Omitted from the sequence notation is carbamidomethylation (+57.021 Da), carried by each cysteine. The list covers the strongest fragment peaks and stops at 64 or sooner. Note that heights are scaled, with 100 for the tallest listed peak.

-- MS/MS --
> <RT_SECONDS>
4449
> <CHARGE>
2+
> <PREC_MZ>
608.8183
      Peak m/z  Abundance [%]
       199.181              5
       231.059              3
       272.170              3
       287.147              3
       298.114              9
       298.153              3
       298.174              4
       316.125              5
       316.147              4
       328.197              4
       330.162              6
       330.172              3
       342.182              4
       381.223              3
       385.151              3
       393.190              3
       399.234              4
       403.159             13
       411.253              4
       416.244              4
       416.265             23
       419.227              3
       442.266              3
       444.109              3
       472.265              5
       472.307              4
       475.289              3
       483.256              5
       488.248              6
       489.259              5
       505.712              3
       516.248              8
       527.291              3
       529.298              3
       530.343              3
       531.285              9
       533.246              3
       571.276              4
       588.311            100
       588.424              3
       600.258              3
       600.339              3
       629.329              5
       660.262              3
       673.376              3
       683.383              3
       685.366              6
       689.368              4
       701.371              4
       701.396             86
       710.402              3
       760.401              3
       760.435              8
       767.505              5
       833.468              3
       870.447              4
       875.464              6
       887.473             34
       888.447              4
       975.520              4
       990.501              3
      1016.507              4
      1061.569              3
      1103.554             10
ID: LSEWIGDALGR
How sure: 99%
Modified residues: none
Chemical formula: C54H85N15O17
Calculated monoisotopic mass: 1215.6248 Da
Mass error: -2.2 ppm
Share of listed intensity explained: 65%
Bond coverage: 7 of 10
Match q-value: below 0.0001
Order not shown by the fragments: A8-R11
Ions assigned:
416.27 y4
531.29 y5
588.31 y6
701.40 y7
887.47 y8
1016.51 y9
1103.55 y10
330.16 b3
516.25 b4
629.33 b5
328.20 y3-NH3
399.23 y4-NH3
571.28 y6-NH3
683.38 y7-H2O
870.45 y8-NH3
488.25 a4
385.15 int(SEW-H2O)
403.16 int(SEW)

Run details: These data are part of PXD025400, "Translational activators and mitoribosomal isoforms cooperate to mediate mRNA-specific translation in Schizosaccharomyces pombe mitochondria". The origin of the sample is Schizosaccharomyces pombe 927. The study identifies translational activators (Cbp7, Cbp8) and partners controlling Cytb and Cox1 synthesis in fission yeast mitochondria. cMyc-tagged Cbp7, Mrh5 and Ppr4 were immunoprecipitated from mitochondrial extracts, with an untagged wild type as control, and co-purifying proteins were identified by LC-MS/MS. Protease used: trypsin. Acquired on timsTOF Pro.